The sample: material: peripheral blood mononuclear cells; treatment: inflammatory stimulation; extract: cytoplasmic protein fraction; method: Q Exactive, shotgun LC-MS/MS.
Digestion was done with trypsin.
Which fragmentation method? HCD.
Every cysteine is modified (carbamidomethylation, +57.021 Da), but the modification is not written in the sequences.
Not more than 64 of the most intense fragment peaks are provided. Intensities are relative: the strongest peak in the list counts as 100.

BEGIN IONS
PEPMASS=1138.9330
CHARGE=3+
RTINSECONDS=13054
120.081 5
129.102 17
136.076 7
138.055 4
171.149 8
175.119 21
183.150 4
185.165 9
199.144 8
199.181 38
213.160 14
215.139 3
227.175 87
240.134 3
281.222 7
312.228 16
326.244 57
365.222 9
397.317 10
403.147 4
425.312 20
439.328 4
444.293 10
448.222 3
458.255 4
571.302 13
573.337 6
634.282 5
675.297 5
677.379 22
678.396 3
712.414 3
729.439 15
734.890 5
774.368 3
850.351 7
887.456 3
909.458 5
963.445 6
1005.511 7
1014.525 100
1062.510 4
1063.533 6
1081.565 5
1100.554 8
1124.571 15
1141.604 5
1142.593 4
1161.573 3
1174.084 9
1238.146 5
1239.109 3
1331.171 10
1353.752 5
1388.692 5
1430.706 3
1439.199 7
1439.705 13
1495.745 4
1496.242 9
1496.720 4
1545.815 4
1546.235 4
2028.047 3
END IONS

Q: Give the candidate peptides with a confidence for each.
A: ILVVITDGEKFGDPLGYEDVIPEADREGVIR (prob. 0.99)

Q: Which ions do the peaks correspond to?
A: {"y18 2+": 1014.525, "b2": 227.175, "b3": 326.244, "a2": 199.181, "y12 2+": 677.379, "y1": 175.119, "b4": 425.312, "LVV internal": 312.228, "y6": 729.439, "y10-NH3": 1124.571, "LV internal": 213.160, "y10 2+": 571.302, "y26 2+ 13C": 1439.705, "y24 2+": 1331.171, "a4": 397.317, "y4": 444.293, "LV-CO internal": 185.165, "y27 2+ 13C": 1496.242, "y21 2+": 1174.084, "y6 2+": 365.222, "VV internal": 199.144, "y20 2+": 1100.554, "VV-CO internal": 171.149, "y18-H2O 2+": 1005.511, "imm(Y)": 136.076, "y26 2+": 1439.199, "y19-NH3 2+": 1063.533, "y5": 573.337, "y16 2+": 909.458, "y10": 1141.604, "PLGYED internal": 675.297, "y12": 1353.752, "imm(F)": 120.081, "y13 2+": 734.890, "y25 2+": 1388.692, "y27 2+": 1495.745, "y8 2+": 458.255, "TDGE internal": 403.147, "KFGD internal": 448.222, "y6-NH3": 712.414, "y18": 2028.047, "IT internal": 215.139}

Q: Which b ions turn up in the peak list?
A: b2, b3 and b4.

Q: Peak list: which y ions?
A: y1, y4, y5, y6, y8, y10, y12, y13, y16, y18, y20, y21, y24, y25, y26 and y27.

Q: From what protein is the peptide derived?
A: Integrin alpha-M (ITGAM, P11215), residues 252 to 282.

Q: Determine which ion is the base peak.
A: Ion y18 2+ is the peak at m/z 1014.525: the last 18 residues (PLGYEDVIPEADREGVIR), charge 2+.